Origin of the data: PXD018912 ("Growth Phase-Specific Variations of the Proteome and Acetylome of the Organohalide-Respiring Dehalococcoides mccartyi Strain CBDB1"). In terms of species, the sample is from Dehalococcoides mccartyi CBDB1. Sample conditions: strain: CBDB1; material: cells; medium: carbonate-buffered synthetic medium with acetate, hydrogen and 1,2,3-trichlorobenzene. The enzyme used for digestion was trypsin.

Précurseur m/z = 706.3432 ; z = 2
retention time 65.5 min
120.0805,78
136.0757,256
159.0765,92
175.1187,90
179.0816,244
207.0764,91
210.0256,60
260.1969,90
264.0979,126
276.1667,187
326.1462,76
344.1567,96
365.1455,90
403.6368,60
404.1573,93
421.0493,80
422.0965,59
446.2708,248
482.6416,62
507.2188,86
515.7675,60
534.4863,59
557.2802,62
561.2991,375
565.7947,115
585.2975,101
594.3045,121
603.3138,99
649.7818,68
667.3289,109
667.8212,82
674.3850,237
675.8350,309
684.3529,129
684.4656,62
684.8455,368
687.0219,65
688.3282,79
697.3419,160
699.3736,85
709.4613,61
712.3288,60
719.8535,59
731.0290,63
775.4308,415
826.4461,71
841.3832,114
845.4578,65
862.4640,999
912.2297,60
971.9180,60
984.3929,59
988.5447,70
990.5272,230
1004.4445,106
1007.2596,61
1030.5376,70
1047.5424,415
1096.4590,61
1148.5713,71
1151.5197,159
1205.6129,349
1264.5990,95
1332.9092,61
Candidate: [Carbamyl]-YGTGQSTLDGITR
P(correct): 85%
Other candidates: another sequence or form (confidence 15%)
Molecular formula: C58H94N18O23
Explained intensity: 58%
Source protein: Adenosylhomocysteinase (ahcY, A0A916NUJ9)
Precursor neutral mass: 1410.672 Da
Order not fixed by the main ion series: G10-I11
Explained peaks:
| m/z | ion |
|---|---|
| 175.1187 | y1 |
| 276.1667 | y2 |
| 446.2708 | y4 |
| 561.2991 | y5 |
| 674.3850 | y6 |
| 775.4308 | y7 |
| 862.4640 | y8 |
| 990.5272 | y9 |
| 1047.5424 | y10 |
| 1205.6129 | y12 |
| 603.3138 | y12^2+ |
| 207.0764 | b1 |
| 264.0979 | b2 |
| 365.1455 | b3 |
| 565.7947 | y11-18^2+ |
| 594.3045 | y12-18^2+ |
| 404.1573 | b4-18 |
| 179.0816 | a1 |
| 697.3419 | prec-18^2+ |
| 159.0765 | int. GT |
| 344.1567 | int. GTGQ |
| 136.0757 | Imm-Y |